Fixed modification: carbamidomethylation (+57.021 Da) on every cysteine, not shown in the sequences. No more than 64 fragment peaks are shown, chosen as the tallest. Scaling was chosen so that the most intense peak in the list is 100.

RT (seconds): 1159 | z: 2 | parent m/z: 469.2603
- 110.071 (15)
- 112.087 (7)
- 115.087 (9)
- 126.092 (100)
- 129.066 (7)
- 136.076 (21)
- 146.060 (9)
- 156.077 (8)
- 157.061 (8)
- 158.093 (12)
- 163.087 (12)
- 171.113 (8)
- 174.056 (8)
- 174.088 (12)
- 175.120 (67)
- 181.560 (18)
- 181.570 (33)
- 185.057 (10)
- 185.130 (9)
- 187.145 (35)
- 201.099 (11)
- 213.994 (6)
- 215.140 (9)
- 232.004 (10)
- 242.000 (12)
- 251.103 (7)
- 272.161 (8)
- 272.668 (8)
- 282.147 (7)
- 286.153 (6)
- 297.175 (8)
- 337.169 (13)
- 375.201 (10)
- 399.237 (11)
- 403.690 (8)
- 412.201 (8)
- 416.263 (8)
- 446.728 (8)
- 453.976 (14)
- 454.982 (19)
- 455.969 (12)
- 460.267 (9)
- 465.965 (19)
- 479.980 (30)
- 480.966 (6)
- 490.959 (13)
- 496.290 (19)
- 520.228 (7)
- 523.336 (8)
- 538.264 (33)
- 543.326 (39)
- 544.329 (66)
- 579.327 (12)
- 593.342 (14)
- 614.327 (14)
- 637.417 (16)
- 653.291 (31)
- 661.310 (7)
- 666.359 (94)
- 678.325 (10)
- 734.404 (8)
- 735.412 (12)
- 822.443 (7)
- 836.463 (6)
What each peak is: [(175.120, "y1 +R"), (416.263, "y3 +IQ"), (579.327, "y4 +Y"), (666.359, "y5 +S"), (836.463, "y6 +K[+42.0106]"), (272.161, "b2 +TK[+42.0106]"), (158.093, "y1-17"), (286.153, "y2-17"), (399.237, "y3-17"), (112.087, "imm(R-17)"), (126.092, "imm(K(ac)-17)"), (136.076, "imm(Y)")]
ID: TK[+42.0106]SYIQR, probability 99%
PTMs: acetylation on K2 | Chemical formula: C41H68N12O13 | Error: +3.4 ppm | Matched intensity: 32% | Bonds covered: 5 of 6 | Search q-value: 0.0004 | Protein: Pre-mRNA-processing protein 45 (PRP45, P28004)

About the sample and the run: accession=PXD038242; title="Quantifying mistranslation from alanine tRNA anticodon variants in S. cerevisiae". The sample was sourced from Saccharomyces cerevisiae. The peptides result from digestion with trypsin. Instrument: Orbitrap Eclipse (fragmentation by HCD).